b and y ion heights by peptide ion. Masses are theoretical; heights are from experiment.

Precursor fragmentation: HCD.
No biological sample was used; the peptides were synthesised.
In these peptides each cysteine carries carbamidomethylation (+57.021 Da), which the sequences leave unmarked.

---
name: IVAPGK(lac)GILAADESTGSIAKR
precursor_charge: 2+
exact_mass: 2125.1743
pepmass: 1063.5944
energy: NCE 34
peak_mz: [175.119, 213.160, 303.214, 374.251, 631.389, 638.387, 732.436, 819.468, 873.473, 922.000, 948.511, 957.518, 1063.538, 1134.575, 1205.612, 1318.696, 1431.780, 1488.802, 1842.992]
intensity: [44, 44, 7, 13, 9, 32, 8, 21, 10, 54, 49, 24, 52, 64, 100, 74, 9, 58, 18]
annotation: ["y1", "b2", "y2", "y3", "y6", "b6", "y7", "y8", "y17 2+", "y18 2+", "y9", "y19 2+", "y10", "y11", "y12", "y13", "y14", "y15", "y18"]

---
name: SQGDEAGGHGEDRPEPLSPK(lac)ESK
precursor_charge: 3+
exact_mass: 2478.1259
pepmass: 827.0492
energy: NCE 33
peak_mz: [147.113, 216.098, 234.145, 273.119, 363.187, 388.146, 563.304, 588.226, 660.356, 670.364, 727.878, 747.388, 761.811, 810.338, 820.910, 866.880, 889.439, 910.396, 917.950, 946.461, 957.525, 981.979, 1046.501, 1058.980, 1104.014, 1123.501, 1132.525, 1183.620, 1339.722, 1393.573, 1640.813]
intensity: [11, 38, 36, 10, 6, 6, 5, 5, 24, 12, 5, 22, 8, 7, 32, 5, 15, 8, 11, 52, 17, 49, 12, 4, 13, 21, 100, 8, 6, 15, 4]
annotation: ["y1", "b2", "y2", "b3", "y3", "b4", "y4", "b6", "y5", "y11 2+", "y12 2+", "y6", "b15 2+", "b16 2+", "y14 2+", "b17 2+", "y15 2+", "b18 2+", "y16 2+", "y17 2+", "y8", "y18 2+", "y19 2+", "b20 2+", "y20 2+", "b21 2+", "y21 2+", "y10", "y11", "b14", "y14"]

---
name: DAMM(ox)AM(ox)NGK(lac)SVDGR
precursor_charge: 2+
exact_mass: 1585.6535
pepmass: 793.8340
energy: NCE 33
peak_mz: [175.119, 187.071, 232.140, 318.112, 347.167, 446.236, 465.147, 526.245, 533.268, 536.184, 635.282, 683.220, 733.384, 790.405, 904.448, 1051.484, 1122.521, 1269.556]
intensity: [37, 21, 100, 56, 52, 20, 28, 5, 73, 16, 6, 8, 22, 74, 91, 39, 77, 10]
annotation: ["y1", "b2", "y2", "b3", "y3", "y4", "b4", "y9 2+", "y5", "b5", "y11 2+", "b6", "y6", "y7", "y8", "y9", "y10", "y11"]

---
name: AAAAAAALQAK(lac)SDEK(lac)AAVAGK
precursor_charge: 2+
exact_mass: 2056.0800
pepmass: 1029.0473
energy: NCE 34
peak_mz: [143.081, 147.113, 204.134, 214.119, 275.171, 285.156, 356.193, 374.240, 427.230, 445.277, 498.267, 516.314, 611.351, 716.430, 739.410, 810.447, 845.473, 960.500, 1010.563, 1047.532, 1247.648, 1318.685, 1446.743, 1541.781, 1559.828, 1630.865, 1701.902]
intensity: [12, 13, 34, 56, 59, 61, 86, 23, 100, 29, 54, 24, 22, 13, 12, 11, 12, 13, 3, 38, 29, 41, 24, 3, 19, 16, 9]
annotation: ["b2", "y1", "y2", "b3", "y3", "b4", "b5", "y4", "b6", "y5", "b7", "y6", "b8", "y7", "b9", "b10", "y8", "y9", "b11", "y10", "y11", "y12", "y13", "b15", "y14", "y15", "y16"]

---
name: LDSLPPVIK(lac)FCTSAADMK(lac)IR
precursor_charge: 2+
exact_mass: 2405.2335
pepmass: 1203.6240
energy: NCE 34
peak_mz: [175.119, 229.118, 288.203, 316.150, 488.319, 619.360, 722.408, 734.387, 805.424, 876.461, 963.493, 1064.541]
intensity: [61, 68, 17, 61, 10, 100, 11, 16, 13, 16, 23, 23]
annotation: ["y1", "b2", "y2", "b3", "y3", "y4", "b7", "y5", "y6", "y7", "y8", "y9"]

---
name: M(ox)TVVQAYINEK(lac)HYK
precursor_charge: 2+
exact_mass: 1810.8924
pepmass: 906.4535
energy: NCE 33
peak_mz: [147.113, 249.090, 348.159, 447.227, 447.235, 647.351, 776.394, 890.437, 1003.521, 1166.584, 1237.621, 1365.672, 1365.680, 1464.748, 1563.817]
intensity: [43, 100, 81, 44, 44, 16, 13, 41, 32, 43, 71, 52, 52, 53, 16]
annotation: ["y1", "b2", "b3", "b4", "y3", "y4", "y5", "y6", "y7", "y8", "y9", "b11", "y10", "y11", "y12"]

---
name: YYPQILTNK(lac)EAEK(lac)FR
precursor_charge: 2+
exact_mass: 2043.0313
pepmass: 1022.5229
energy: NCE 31
peak_mz: [175.119, 322.187, 327.134, 424.187, 522.303, 552.245, 597.314, 651.346, 665.329, 697.354, 722.383, 778.413, 851.426, 859.460, 879.461, 935.467, 940.991, 993.504, 1051.542, 1165.585, 1193.620, 1266.632, 1322.663, 1379.717, 1492.801, 1522.742, 1620.859, 1717.912]
intensity: [100, 20, 5, 2, 16, 4, 3, 9, 3, 1, 8, 1, 31, 46, 1, 2, 9, 53, 14, 16, 1, 33, 2, 34, 12, 3, 3, 3]
annotation: ["y1", "y2", "b2", "b3", "y3", "b4", "b9 2+", "y4", "b5", "b11 2+", "y5", "b6", "y6", "y13 2+", "b7", "b14 2+", "y14 2+", "b8", "y7", "y8", "b9", "y9", "b10", "y10", "y11", "b12", "y12", "y13"]

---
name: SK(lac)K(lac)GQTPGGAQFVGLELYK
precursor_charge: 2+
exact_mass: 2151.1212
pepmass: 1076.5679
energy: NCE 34
peak_mz: [147.113, 288.155, 310.176, 423.260, 488.271, 552.303, 722.408, 821.477, 968.545, 1378.737, 1479.784]
intensity: [31, 49, 15, 23, 100, 27, 45, 32, 20, 90, 19]
annotation: ["y1", "b2", "y2", "y3", "b3", "y4", "y6", "y7", "y8", "y13", "y14"]

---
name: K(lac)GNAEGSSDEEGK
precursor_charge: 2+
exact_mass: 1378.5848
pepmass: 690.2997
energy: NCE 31
peak_mz: [147.113, 204.134, 258.145, 333.177, 372.188, 376.159, 443.225, 462.219, 469.191, 572.267, 577.246, 664.278, 716.321, 803.353, 808.332, 918.380, 937.375, 1008.412, 1122.455, 1176.465, 1179.476]
intensity: [18, 28, 31, 12, 63, 15, 52, 4, 4, 18, 1, 3, 5, 1, 100, 3, 22, 35, 35, 1, 11]
annotation: ["y1", "y2", "b2", "y3", "b3", "y7 2+", "b4", "y4", "y9 2+", "b5", "y5", "y6", "b7", "b8", "y8", "b9", "y9", "y10", "y11", "b11", "y12"]